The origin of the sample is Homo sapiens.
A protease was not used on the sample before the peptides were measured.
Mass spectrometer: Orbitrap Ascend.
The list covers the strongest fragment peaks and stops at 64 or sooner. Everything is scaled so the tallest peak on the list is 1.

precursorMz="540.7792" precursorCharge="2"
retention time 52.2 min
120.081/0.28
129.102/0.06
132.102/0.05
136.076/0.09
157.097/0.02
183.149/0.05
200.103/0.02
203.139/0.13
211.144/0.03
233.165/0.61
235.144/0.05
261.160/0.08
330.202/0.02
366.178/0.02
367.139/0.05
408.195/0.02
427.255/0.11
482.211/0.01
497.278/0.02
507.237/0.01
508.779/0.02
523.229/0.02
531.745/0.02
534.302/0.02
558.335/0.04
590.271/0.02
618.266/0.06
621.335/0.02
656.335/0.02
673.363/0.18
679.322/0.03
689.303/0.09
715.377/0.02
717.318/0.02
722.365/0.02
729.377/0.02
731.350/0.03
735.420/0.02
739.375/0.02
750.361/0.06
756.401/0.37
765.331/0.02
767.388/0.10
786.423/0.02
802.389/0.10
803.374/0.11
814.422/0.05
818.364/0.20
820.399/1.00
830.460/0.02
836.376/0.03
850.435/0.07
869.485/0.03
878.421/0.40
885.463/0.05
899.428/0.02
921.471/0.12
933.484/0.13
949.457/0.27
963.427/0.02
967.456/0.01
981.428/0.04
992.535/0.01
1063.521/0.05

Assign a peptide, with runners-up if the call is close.
FIM(ox)DRAQAL (99%)

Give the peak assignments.
120.081 imm(F), 132.102 y1, 200.103 internal-AQ, 203.139 y2, 233.165 a2, 261.160 b2, 408.195 b3, 508.779 parent-CH4SO 2+, 558.335 y5, 656.335 y6-NH3, 673.363 y6, 679.322 b5, 722.365 a6, 750.361 b6, 756.401 y7-CH4SO, 802.389 y7-H2O, 803.374 y7-NH3, 814.422 b7-CH4SO, 820.399 y7, 869.485 y8-CH4SO, 878.421 b7, 885.463 b8-CH4SO, 933.484 y8, 949.457 b8

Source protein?
Transportin-2 (TNPO2, O14787), residues 199 to 207.

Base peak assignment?
The peak at m/z 820.399 comes from y7, that is, the last 7 residues (MDRAQAL), charge 1+.

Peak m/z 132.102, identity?
At m/z 132.102: y1, corresponding to the last residue (L), charge 1+.